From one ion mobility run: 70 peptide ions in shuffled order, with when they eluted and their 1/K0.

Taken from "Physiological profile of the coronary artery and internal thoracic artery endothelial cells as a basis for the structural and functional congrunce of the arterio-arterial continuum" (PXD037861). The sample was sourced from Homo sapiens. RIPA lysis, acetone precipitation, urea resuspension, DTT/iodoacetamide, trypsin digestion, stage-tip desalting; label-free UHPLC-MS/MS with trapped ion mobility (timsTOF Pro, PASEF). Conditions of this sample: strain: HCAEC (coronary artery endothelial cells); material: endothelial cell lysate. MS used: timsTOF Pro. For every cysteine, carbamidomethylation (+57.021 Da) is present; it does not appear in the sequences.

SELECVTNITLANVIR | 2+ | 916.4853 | 36.5 min | 1.151
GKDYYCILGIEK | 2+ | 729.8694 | 24.2 min | 1.040
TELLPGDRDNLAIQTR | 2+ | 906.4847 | 21.5 min | 1.139
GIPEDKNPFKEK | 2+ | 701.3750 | 12.9 min | 1.035
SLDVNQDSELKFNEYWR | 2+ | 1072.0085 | 29.2 min | 1.203
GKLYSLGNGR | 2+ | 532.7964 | 11.4 min | 0.895
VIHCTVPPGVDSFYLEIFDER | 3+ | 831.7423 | 40.2 min | 1.057
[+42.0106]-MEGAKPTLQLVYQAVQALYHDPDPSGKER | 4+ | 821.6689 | 46.6 min | 1.064
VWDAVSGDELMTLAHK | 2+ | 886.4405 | 30.5 min | 1.204
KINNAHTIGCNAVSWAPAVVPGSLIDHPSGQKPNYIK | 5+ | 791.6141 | 27.8 min | 1.049
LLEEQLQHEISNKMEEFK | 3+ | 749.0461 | 30.9 min | 1.013
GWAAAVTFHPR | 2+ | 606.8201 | 21.4 min | 0.990
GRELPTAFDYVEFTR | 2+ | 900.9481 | 30.7 min | 1.145
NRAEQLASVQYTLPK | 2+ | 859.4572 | 21.1 min | 1.129
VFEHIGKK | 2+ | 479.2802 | 7.8 min | 0.869
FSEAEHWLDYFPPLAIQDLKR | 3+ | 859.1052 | 40.9 min | 1.125
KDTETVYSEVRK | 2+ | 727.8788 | 9.4 min | 1.012
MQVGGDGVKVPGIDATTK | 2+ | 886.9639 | 21.5 min | 1.134
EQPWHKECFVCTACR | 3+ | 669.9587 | 16.0 min | 0.902
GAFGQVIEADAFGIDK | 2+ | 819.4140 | 33.1 min | 1.113
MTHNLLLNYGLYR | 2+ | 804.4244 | 27.9 min | 1.097
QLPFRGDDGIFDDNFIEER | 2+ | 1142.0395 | 33.6 min | 1.259
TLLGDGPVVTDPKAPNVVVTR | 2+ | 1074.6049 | 26.1 min | 1.251
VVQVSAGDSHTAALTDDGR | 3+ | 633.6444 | 14.3 min | 0.952
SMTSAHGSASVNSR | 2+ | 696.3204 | 6.9 min | 0.985
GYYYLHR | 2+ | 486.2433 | 13.2 min | 0.861
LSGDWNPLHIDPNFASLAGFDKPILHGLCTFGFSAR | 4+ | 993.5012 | 46.2 min | 1.169
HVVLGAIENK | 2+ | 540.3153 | 13.1 min | 0.914
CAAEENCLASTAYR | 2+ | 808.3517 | 15.2 min | 1.049
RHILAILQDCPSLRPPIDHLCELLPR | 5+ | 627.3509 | 36.2 min | 0.962
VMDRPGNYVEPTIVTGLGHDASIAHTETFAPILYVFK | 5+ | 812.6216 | 41.3 min | 1.043
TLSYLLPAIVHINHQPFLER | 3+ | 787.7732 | 36.7 min | 1.034
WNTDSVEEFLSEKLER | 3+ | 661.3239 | 36.9 min | 0.960
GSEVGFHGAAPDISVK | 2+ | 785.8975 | 19.3 min | 1.089
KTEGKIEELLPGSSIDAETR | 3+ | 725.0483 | 22.4 min | 0.960
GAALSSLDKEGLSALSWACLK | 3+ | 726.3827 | 36.7 min | 1.044
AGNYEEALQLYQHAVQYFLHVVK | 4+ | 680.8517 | 46.8 min | 0.942
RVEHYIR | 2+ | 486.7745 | 7.0 min | 0.864
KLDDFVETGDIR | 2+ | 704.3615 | 20.9 min | 1.018
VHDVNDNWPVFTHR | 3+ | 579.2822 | 21.1 min | 0.868
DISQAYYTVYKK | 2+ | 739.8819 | 19.7 min | 1.072
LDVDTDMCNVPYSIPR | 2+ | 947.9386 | 29.1 min | 1.146
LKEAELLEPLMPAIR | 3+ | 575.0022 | 34.1 min | 0.865
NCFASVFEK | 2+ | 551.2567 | 22.7 min | 0.887
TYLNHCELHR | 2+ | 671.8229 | 9.9 min | 0.983
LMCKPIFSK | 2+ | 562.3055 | 15.5 min | 0.943
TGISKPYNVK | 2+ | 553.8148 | 9.7 min | 0.965
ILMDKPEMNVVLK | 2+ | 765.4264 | 24.5 min | 1.119
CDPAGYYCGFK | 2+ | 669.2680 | 19.3 min | 0.972
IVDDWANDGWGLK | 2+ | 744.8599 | 30.0 min | 1.032
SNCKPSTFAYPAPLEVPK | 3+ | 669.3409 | 25.1 min | 0.985
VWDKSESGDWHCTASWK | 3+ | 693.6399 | 18.5 min | 0.950
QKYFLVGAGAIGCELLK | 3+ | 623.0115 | 33.5 min | 0.978
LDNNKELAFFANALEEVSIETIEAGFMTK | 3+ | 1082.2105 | 47.4 min | 1.126
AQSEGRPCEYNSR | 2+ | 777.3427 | 7.1 min | 1.029
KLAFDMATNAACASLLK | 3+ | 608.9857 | 29.3 min | 0.913
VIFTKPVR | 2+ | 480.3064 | 12.5 min | 0.861
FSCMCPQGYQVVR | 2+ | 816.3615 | 21.1 min | 1.056
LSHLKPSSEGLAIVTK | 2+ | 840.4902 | 17.2 min | 1.126
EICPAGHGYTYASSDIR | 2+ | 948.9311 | 16.8 min | 1.141
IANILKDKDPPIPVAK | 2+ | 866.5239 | 21.5 min | 1.157
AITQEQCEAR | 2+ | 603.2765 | 7.8 min | 0.900
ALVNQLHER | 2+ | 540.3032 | 11.2 min | 0.919
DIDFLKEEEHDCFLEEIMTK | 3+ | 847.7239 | 38.5 min | 1.006
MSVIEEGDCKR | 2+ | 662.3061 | 10.7 min | 0.992
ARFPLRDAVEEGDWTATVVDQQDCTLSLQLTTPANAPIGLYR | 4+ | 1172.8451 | 39.7 min | 1.051
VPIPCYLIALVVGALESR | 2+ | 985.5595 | 47.9 min | 1.204
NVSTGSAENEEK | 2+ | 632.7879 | 6.8 min | 0.922
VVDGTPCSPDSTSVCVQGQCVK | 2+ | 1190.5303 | 17.2 min | 1.255
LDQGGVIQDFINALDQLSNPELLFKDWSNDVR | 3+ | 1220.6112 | 47.6 min | 1.208